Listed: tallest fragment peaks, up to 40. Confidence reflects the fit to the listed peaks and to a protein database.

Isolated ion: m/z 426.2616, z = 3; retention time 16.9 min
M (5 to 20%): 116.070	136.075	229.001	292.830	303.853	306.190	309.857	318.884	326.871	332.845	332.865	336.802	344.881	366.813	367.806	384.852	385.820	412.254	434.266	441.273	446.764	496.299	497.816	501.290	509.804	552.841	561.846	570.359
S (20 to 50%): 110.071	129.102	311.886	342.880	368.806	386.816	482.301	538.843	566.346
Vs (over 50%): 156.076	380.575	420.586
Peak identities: 156.076 y(1) | 306.190 b(6)^2+ | 509.804 y(9)-NH3^2+ | 566.346 y(10)-NH3^2+ | 446.764 b(9)-NH3^2+ | 496.299 b(10)-NH3^2+ | 552.841 b(11)-NH3^2+ | 420.586 p-NH3^3+ | 110.071 imm. H
Best hit: GAIRGRAARVIH
Probability: 0.60
Measured neutral mass: 1275.763 Da

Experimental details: Organism(s): Homo sapiens. The sample: material: tumor tissue; clinical group: clear cell renal cell carcinoma; extract: HLA class II peptides (Tü39 and L243 immunoprecipitation). The analysis was done without digesting the sample with a protease. Spectra from LTQ Orbitrap, fragmentation method HCD.